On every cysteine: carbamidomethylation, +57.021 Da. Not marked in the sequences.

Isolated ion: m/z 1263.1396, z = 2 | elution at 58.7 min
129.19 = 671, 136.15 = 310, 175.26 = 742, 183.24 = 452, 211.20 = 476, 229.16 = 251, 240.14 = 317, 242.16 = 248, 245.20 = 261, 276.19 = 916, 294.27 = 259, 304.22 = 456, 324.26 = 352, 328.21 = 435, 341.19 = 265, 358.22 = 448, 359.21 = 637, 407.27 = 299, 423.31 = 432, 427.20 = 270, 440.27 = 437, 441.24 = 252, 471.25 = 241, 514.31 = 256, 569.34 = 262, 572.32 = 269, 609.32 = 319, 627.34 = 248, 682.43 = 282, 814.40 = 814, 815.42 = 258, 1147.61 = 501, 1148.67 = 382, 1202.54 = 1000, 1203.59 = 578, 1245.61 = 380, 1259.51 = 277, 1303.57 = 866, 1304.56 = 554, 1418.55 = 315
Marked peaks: 175.26 -> y1; 304.22 -> y2; 814.40 -> y8; 1202.54 -> y12; 1303.57 -> y13; 1418.55 -> y14; 276.19 -> b2; 423.31 -> b3; 136.15 -> Y immonium; 815.42 -> y8 M+1; 1203.59 -> y12 M+1; 1304.56 -> y13 M+1
Proposed sequence: FKM(ox)PIITFIDTPGAYPGVGAEER, probability 90%
Formula: C116H177N27O34S
Mass error: -1.0 ppm
Cleavages seen: 8 of 22
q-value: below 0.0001
Precursor neutral mass: 2524.265 Da
Order not shown by the fragments: F1-K2, P4-I9, P12-Y15, P16-E21

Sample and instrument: Sample source (organism): Escherichia coli. Peptides were generated by digestion with trypsin. Fragmentation: HCD; instrument: Orbitrap Fusion Lumos. Fragment masses are of low resolution, good to about 0.5 m/z.